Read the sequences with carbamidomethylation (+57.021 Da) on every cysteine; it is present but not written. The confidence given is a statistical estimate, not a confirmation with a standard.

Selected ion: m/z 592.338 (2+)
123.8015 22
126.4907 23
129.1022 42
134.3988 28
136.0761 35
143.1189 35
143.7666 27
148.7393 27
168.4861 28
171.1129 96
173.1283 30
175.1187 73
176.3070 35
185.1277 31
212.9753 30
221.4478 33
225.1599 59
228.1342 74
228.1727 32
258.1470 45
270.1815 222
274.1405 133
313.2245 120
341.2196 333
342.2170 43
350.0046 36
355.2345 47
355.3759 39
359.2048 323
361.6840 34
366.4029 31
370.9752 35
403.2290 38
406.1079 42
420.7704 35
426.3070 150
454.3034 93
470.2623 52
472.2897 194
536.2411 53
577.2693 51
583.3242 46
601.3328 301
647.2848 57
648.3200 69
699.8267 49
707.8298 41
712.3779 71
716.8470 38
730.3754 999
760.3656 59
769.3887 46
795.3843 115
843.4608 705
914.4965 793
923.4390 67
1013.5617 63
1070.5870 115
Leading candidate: LGVAIEEIPSR, probability 99%
PTMs: none
Chemical formula: C52H90N14O17
Theoretical neutral mass: 1182.6608 Da
Matched intensity: 72%
Cleavages seen: 9 of 10
Protein match: Glycosyl transferase family 2 (FEAC_13890, A0A0D8FX89)
Position in protein: 201-211
Species: Ferrimicrobium acidiphilum
Observed mass: 1182.661 Da
Assignments:
143.12	a2
171.11	b2
175.12	y1
185.13	AI internal
228.13	GVA internal
270.18	b3
313.22	a4
341.22	b4
359.20	y3
426.31	a5
454.30	b5
472.29	y4
601.33	y5
730.38	y6
843.46	y7
914.50	y8
1013.56	y9
1070.59	y10

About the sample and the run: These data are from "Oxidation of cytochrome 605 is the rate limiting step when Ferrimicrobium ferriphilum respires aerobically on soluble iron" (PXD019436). Biological source: Ferrimicrobium acidiphilum DSM 19497. The sample: strain: DSM 19497; material: cells. Digestion was done with trypsin. Spectra were acquired by HCD fragmentation; the instrument was Orbitrap Fusion.